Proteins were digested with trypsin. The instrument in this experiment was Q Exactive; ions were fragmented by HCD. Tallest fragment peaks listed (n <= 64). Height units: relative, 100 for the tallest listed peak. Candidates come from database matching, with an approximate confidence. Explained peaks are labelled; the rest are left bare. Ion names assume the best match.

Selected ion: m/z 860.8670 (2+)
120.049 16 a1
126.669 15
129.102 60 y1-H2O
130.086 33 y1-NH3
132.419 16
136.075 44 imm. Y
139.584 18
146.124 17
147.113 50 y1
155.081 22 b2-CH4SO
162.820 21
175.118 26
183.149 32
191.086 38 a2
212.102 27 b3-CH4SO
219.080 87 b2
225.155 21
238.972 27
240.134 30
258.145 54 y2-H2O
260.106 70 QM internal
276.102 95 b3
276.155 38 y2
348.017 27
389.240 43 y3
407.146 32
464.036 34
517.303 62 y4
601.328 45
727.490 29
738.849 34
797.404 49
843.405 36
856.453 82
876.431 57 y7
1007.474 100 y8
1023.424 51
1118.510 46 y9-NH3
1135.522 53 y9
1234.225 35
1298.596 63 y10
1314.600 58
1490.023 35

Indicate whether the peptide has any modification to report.
Yes. To be listed: oxidation on M1 and oxidation on M4.

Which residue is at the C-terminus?
Lysine, symbol K.

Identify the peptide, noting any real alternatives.
1) M[Oxidation]AGM[Oxidation]YQMETEQLEK - firm

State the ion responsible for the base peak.
m/z 1007.474 is due to y8, that is, the last 8 residues (METEQLEK), charge 1+.

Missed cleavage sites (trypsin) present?
Missed sites: 0.

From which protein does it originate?
Trigger factor (tig, B0MBM3, Anaerostipes caccae), residues 385 to 398.